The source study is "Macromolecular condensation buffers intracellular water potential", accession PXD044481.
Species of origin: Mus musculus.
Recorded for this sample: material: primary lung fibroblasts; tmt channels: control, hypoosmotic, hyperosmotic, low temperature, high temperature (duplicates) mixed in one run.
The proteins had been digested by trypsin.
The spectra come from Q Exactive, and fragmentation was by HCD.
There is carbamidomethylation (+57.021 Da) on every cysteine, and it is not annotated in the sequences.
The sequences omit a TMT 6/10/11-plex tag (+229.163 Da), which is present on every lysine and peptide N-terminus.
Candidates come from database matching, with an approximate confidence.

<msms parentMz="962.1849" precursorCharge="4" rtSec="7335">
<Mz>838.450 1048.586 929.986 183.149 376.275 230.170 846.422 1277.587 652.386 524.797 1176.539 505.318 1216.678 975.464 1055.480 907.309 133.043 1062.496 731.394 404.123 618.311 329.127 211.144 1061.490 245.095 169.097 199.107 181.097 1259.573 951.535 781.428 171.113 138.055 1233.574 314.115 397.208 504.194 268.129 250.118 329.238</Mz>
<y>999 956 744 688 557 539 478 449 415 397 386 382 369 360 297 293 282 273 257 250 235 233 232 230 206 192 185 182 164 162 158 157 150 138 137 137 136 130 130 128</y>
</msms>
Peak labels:
ion	m/z
imm. C(cam)	133.043
int(PA)	169.097
int(IG)	171.113
int(TP-H2O)	181.097
int(PI-CO)	183.149
int(TP)	199.107
int(PI)	211.144
intact tag	230.170
int(PM(ox))	245.095
int(CPA)	329.127
b1	329.238
y1	376.275
int(PIGE)	397.208
int(CQD)	404.123
int(PM(ox)CV)	504.194
y2	505.318
y7++	524.797
b3	618.311
y3	652.386
b4	731.394
y4	781.428
y5	838.450
b5	846.422
y6	951.535
b6	975.464
y7	1048.586
b7	1062.496
b8	1176.539
y9	1216.678
b9-H2O	1259.573
b9	1277.587
Sequences that fit:
  VCELDESNTPM(ox)CVCQDPTSCPAPIGEFEK selected as M+1 (0.60)
  VCELDESNTPMCVCQDP(ox)TSCPAPIGEFEK selected as M+1 (0.20)
  VCELDESNTP(ox)MCVCQDPTSCPAPIGEFEK selected as M+1 (0.20)
Too few site-determining ions to place the modification firmly.
Protein match: SPARC (Sparc, P07214); Position in protein: 81-109; Precursor neutral mass: 3844.710 Da (M+1 peak)